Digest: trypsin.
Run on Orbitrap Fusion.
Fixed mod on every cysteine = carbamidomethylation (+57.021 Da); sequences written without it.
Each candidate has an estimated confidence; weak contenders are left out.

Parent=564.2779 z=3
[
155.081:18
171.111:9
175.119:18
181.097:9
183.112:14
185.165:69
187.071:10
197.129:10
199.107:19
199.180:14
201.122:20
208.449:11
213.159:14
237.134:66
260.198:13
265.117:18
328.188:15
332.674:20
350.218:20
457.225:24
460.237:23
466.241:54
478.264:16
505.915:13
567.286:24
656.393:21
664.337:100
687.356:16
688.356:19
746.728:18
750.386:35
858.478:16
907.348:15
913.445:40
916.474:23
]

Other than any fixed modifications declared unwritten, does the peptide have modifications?
No modifications to list.

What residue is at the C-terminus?
Arginine, i.e. R.

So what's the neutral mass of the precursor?
The neutral mass is 1689.812 Da, from (m/z − 1.00728) × 3.

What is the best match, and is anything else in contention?
VHLVDEGYNPTYGAR (very high, 99%)

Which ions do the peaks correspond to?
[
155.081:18 unassigned
171.111:9 int. PT-CO
175.119:18 y1
181.097:9 int. PT-H2O
183.112:14 unassigned
185.165:69 int. LV-CO
187.071:10 int. EG
197.129:10 unassigned
199.107:19 int. PT
199.180:14 unassigned
201.122:20 unassigned
208.449:11 unassigned
213.159:14 int. LV
237.134:66 b2
260.198:13 unassigned
265.117:18 int. TY
328.188:15 int. LVD
332.674:20 y6++
350.218:20 b3
457.225:24 b8++
460.237:23 unassigned
466.241:54 y4
478.264:16 unassigned
505.915:13 unassigned
567.286:24 y5
656.393:21 unassigned
664.337:100 y6
687.356:16 unassigned
688.356:19 unassigned
746.728:18 unassigned
750.386:35 b7
858.478:16 unassigned
907.348:15 unassigned
913.445:40 b8
916.474:23 unassigned
]

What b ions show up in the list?
b2, b3, b7 and b8.

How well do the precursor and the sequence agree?
Computed m/z 564.2776, giving +0.5 ppm error.

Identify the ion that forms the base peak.
The peak at m/z 664.337 is y6: the last 6 residues (PTYGAR), charge 1+.